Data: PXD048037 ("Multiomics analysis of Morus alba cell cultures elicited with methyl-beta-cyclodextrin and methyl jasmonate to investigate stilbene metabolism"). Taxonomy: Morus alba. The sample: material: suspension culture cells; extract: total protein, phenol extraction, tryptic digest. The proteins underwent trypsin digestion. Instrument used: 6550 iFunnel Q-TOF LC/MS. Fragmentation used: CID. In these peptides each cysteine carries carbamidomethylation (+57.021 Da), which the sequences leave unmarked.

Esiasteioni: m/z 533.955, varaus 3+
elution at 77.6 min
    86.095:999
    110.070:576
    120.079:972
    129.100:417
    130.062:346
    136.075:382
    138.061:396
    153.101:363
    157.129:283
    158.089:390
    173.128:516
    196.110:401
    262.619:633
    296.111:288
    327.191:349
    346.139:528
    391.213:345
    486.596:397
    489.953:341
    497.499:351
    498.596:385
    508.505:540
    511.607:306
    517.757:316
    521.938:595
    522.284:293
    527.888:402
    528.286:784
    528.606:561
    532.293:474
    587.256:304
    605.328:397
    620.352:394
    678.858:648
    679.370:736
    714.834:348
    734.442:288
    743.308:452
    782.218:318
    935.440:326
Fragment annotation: -
Suggested sequence: no peptide assigned
Precursor neutral mass: 1598.843 Da